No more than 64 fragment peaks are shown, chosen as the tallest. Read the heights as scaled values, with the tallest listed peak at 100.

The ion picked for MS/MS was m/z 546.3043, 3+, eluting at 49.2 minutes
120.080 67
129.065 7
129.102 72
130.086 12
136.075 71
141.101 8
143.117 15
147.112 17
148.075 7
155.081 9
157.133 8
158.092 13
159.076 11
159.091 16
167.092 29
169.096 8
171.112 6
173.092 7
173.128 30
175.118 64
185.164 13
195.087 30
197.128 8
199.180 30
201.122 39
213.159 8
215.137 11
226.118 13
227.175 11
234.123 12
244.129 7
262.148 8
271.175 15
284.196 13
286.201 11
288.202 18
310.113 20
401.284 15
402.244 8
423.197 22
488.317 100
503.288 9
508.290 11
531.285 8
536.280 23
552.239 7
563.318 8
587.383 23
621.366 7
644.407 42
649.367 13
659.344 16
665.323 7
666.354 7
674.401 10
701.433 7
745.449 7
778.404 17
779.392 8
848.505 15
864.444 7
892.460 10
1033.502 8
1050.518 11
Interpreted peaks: y1 175.118 | y2 288.202 | y3 401.284 | y4 488.317 | y5 587.383 | y6 644.407 | y7 745.449 | b1 171.112 | b2 284.196 | b4 536.280 | b5 649.367 | b6 778.404 | b9 1050.518 | y1-NH3 158.092 | y2-NH3 271.175 | b9-NH3 1033.502 | b12-H2O++ 666.354 | a1 143.117 | a5 621.366 | GVS-H2O internal 226.118 | GVS internal 244.129
Possible sequences:
- [Carbamidomethyl]-LLDHIENTGVSLIR, probability 0.75
- LLDH[Carbamidomethyl]IENTGVSLIR, probability 0.05
These differ only in where the modification sits.
Precursor neutral mass: 1635.891 Da

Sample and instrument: Source species: Phaeodactylum tricornutum. Sample conditions: material: cells. The digest was prepared with trypsin. Acquisition was done on Q Exactive Plus.